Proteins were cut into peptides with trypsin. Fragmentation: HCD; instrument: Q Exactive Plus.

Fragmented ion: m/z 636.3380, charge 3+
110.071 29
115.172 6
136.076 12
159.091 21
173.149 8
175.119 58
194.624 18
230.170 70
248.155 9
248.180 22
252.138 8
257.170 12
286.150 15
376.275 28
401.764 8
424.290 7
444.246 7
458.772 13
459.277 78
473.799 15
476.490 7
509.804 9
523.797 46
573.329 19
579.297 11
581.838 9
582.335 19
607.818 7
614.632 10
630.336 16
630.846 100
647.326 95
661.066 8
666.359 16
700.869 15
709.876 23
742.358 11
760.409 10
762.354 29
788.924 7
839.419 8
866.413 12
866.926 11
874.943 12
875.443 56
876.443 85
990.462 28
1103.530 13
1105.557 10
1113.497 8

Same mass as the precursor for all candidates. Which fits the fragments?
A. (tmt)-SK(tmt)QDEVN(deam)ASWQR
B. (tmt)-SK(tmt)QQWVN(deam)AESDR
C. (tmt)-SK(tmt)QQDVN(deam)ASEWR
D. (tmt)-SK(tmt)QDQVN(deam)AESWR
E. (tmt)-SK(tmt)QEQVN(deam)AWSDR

A, that is, (tmt)-SK(tmt)QDEVN(deam)ASWQR. b and y ions that find a matching peak: 11 for A, 2 for B, 2 for C, 4 for D and 2 for E.

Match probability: 0.99
Assignments:
159.091  imm W
175.119  y1
230.170  cleaved tag
286.150  y2-NH3
401.764  b3++
459.277  b4++
523.797  b5++
573.329  b6++
630.336  precursor-H2O+++
630.846  b7++
647.326  y5
666.359  b8++
700.869  b9-H2O++
709.876  b9++
762.354  y6
990.462  y8